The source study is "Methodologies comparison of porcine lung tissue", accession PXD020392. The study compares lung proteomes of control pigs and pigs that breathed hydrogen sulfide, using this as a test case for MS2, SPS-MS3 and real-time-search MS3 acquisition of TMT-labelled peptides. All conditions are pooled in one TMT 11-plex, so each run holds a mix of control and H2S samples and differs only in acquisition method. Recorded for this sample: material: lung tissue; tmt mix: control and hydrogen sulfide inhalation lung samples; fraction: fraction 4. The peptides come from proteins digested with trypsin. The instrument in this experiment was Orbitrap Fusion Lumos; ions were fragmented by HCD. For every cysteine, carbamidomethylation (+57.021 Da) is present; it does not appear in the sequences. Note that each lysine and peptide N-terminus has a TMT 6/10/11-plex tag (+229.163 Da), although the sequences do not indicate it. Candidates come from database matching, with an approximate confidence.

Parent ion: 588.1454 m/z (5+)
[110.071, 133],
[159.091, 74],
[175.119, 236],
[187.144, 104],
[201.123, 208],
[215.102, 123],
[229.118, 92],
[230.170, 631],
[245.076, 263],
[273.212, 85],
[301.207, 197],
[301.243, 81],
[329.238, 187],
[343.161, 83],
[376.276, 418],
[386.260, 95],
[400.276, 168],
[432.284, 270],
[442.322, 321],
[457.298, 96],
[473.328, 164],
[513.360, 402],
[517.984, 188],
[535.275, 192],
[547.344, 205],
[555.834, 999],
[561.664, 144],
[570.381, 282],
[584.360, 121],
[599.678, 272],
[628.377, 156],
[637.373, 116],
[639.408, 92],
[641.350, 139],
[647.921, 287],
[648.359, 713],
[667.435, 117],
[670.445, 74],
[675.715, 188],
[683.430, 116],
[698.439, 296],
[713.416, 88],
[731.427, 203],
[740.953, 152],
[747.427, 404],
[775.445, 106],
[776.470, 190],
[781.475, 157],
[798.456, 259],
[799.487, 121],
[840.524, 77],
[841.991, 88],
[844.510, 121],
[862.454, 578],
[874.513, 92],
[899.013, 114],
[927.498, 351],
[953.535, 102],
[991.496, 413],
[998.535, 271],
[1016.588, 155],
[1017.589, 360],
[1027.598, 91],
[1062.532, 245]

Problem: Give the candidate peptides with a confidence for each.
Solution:
1) VLAGQTLDINMAGEPKPNRPK (99%)

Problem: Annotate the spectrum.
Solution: 230.170 (intact tag), 301.243 (a1), 329.238 (b1), 343.161 (internal-DIN), 376.276 (y1), 432.284 (y7^3), 442.322 (b2), 473.328 (y2), 513.360 (b3), 517.984 (y10^3), 561.664 (y11^3), 570.381 (b4), 584.360 (internal-EPK), 599.678 (y12^3), 637.373 (y13^3), 639.408 (y7-17^2), 647.921 (y7^2), 670.445 (a5), 675.715 (y14^3), 698.439 (b5), 713.416 (y15^3), 740.953 (y9^2), 776.470 (y10^2), 781.475 (b6-18), 799.487 (b6), 840.524 (y5), 841.991 (y11^2), 899.013 (y12^2), 1027.598 (b8)

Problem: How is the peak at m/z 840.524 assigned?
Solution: m/z 840.524 is labelled y5, which refers to the last 5 residues (PNRPK), charge 1+.